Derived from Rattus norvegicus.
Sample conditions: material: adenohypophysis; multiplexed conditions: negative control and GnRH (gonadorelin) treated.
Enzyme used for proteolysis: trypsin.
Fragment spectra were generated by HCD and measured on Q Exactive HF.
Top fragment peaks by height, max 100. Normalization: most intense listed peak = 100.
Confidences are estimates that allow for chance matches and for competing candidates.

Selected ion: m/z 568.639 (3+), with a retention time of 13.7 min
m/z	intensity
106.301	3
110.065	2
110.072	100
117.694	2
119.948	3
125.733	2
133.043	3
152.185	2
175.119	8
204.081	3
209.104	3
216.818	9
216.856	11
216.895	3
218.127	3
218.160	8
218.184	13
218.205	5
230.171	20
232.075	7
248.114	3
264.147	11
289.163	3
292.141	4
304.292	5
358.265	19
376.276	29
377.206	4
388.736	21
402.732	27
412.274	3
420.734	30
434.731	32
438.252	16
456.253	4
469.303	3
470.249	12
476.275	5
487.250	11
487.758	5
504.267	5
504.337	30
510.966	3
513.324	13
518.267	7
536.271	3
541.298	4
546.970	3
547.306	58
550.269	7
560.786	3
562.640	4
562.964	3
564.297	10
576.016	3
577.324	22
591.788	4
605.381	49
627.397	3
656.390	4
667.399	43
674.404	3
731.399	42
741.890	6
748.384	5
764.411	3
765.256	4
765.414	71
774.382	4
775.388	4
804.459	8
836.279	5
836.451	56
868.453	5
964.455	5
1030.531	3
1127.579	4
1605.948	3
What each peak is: y1 +K[+229.1629] at 376.276; y2 +Q at 504.337; y3 +T at 605.381; y4 +C[+57.0215] at 765.414; y5 +A at 836.451; y7 +GH at 1030.531; y8 +P at 1127.579; y8++ at 564.297; b1 +[+229.1629]-M[+15.9949] at 377.206; b2 +V at 476.275; b3 +T at 577.324; b5 +PG at 731.399; b6 +H at 868.453; b6++ at 434.731; b7++ +A at 470.249; b8++ +C[+57.0215] at 550.269; y1-H2O at 358.265; y4-NH3 at 748.384; b2-CH4SO at 412.274; b3-CH4SO at 513.324; b5-CH4SO at 667.399; b6-CH4SO at 804.459; b9-H2O++ at 591.788; parent-CH4SO+++ at 547.306; parent-H2O+++ at 562.640; parent-NH3+++ at 562.964; internal-AC[+57.0215]-CO at 204.081; internal-HA at 209.104; internal-AC[+57.0215] at 232.075; internal-PGH at 292.141; imm(H) at 110.072; imm(C(cam)) at 133.043; whole tag at 230.171
Candidate: [+229.1629]-M[+15.9949]VTPGHAC[+57.0215]TQK[+229.1629]
Match confidence: 0.99
Other candidates: none found
PTMs: a TMT 6/10/11-plex tag on the N-terminus, oxidation on M1, carbamidomethylation on C8 and a TMT 6/10/11-plex tag on K11
Molecular formula: C66[13C]8H124N18[15N]2O21S2
Measured neutral mass: 1702.895 Da
Residues whose order the peaks leave open: none